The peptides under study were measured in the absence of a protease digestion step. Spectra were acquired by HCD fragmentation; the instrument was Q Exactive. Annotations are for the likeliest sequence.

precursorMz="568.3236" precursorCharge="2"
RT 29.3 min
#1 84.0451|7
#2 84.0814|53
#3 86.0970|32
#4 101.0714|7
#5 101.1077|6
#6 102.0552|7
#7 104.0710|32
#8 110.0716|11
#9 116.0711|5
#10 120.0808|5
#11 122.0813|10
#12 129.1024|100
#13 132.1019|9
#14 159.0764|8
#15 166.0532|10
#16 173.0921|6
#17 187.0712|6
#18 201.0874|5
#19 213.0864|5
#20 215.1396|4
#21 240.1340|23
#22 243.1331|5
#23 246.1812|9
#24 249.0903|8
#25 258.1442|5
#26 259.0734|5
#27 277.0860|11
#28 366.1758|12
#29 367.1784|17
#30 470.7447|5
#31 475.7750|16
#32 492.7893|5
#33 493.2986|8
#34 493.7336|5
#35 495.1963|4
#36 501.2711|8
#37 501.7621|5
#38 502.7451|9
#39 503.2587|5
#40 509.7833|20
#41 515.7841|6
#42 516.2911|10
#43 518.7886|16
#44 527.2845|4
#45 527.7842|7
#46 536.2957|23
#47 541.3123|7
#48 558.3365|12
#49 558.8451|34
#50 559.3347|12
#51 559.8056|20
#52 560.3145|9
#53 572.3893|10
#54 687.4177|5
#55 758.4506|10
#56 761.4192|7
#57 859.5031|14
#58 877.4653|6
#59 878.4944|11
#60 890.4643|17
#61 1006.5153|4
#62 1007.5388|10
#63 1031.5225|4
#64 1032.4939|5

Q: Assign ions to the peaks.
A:
y(2)+ +KV	246.1812
y(7)+	878.4944
y(8)+ +E	1007.5388
b(2)+ +KE	258.1442
b(6)+	761.4192
b(7)+ +E	890.4643
b(8)++ +K	509.7833
b(2)-H2O+	240.1340
b(8)-NH3++	501.2711
a(1)+	101.1077
parent-NH3++	559.8056
E-H2O immonium	84.0451
K-NH3 immonium	84.0814
E immonium	102.0552
F immonium	120.0808

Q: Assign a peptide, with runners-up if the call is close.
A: KEFKEVEKV [secure]

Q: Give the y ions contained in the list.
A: y2, y7 and y8.

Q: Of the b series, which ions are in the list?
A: b2, b6, b7 and b8.

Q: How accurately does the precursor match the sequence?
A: Theoretical m/z 568.3215; mass error +3.7 ppm.